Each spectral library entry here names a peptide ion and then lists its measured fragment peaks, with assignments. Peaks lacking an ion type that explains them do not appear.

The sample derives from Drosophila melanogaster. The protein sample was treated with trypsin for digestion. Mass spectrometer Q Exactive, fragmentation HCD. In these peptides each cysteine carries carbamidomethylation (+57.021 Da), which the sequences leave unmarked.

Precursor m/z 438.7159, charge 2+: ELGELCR
102.0554 (375) <a1> / 112.0873 (74) <immonium R-17> / 133.0432 (138) <immonium C(cam)> / 158.0918 (170) <y1-17> / 159.0763 (216) <internal-GE-28> / 175.1190 (611) <y1> /
187.0714 (420) <internal-GE> / 215.1392 (797) <a2> / 225.1233 (300) <b2-18> / 243.1354 (37) <b2> / 246.1271 (56) <internal-LC-28> / 272.1623 (33) <a3> /
274.1221 (100) <internal-LC> / 300.1551 (110) <b3> / 318.1227 (354) <y2-17> / 335.1490 (438) <y2> / 431.2074 (115) <y3-17> / 448.2330 (664) <y3> /
559.2685 (72) <y4-18> / 577.2762 (111) <y4> / 616.2866 (94) <y5-18> / 634.2982 (999) <y5>
Estimated probability: 98%